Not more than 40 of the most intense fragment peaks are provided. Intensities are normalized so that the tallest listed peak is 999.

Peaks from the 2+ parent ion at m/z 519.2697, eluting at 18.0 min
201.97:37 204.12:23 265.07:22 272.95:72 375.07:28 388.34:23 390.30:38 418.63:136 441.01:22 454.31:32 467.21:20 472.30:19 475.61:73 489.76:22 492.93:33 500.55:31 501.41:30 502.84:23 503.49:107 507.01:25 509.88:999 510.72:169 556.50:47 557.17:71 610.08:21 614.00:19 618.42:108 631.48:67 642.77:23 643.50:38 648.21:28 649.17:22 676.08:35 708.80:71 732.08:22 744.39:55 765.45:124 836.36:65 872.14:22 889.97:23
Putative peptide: SNAFDISKR
Certainty: 99%
Mods: none | Precursor error: -5.1 ppm | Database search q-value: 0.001 | Protein match: Endonuclease MutS2 (mutS2, A0A2T5IKL5) | Measured neutral mass: 1036.525 Da | Residues whose order the peaks leave open: S1-N2, S7-R9
Peaks accounted for: 390.30 [y3], 503.49 [y4], 618.42 [y5], 765.45 [y6], 836.36 [y7], 418.63 [y7^2+], 201.97 [b2], 272.95 [b3], 648.21 [b6], 509.88 [prec-H2O^2+]

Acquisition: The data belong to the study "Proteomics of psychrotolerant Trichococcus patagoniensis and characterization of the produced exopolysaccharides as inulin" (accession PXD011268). The sample was taken from Trichococcus patagoniensis. Experimental condition: strain: DSM 18806T; material: cells; treatment: growth at 30 °C; extract: French press lysate, in-gel tryptic digest; fraction: gel slice a. The digesting enzyme was trypsin. MS instrument: LTQ Orbitrap | fragmentation: CID. Fragments were measured at unit resolution, so match them within 0.5 m/z.